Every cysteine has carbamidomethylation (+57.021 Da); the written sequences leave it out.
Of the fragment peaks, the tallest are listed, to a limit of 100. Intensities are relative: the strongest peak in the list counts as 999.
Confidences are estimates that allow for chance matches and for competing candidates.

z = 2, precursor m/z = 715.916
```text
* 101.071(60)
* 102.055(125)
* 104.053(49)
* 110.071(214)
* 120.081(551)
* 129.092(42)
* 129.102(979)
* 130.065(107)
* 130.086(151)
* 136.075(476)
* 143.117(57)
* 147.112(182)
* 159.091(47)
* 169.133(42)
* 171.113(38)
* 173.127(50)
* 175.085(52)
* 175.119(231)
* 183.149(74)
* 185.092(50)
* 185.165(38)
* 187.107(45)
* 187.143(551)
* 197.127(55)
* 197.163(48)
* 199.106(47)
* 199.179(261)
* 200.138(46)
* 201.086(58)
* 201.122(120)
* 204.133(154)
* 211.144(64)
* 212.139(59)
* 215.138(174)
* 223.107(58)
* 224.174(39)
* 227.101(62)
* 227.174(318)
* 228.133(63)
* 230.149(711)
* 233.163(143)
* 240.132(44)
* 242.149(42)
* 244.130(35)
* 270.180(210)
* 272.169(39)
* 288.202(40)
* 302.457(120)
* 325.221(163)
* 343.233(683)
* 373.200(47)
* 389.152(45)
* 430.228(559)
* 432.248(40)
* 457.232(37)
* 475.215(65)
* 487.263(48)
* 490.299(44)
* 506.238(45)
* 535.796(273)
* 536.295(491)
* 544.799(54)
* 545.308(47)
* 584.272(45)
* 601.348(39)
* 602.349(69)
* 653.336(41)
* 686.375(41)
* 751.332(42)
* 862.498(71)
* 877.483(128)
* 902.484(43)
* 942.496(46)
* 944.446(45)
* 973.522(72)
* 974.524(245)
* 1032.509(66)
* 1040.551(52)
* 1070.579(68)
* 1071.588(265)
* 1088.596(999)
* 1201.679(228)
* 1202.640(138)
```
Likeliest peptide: TKIPELFNLIDK, 90%
Chemical formula: C67H111N15O19
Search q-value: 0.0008
Assignments: 1088.596 (y9), 129.102 (y1-H2O), 230.149 (b2), 343.233 (b3), 120.081 (immonium F), 227.174 (LI internal), 535.796 (y9-H2O 2+), 199.179 (LI-CO internal), 974.524 (y8-NH3), 1201.679 (y10), 147.112 (y1), 325.221 (b3-H2O), 130.086 (y1-NH3), 102.055 (immonium E), 183.149 (IP-CO internal), 973.522 (y8-H2O), 862.498 (y7), 602.349 (y5), 1070.579 (y9-H2O), 211.144 (IP internal), 228.133 (NL internal), 227.101 (PE internal), 212.139 (b2-H2O), 544.799 (y9 2+), 487.263 (y8-H2O 2+), 199.106 (PE-CO internal), 200.138 (NL-CO internal), 601.348 (y10 2+), 244.130 (y2-H2O)

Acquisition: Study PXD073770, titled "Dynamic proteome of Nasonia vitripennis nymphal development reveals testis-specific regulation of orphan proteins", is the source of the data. Sample: Nasonia vitripennis. The digesting enzyme was trypsin. Run on Q Exactive HF.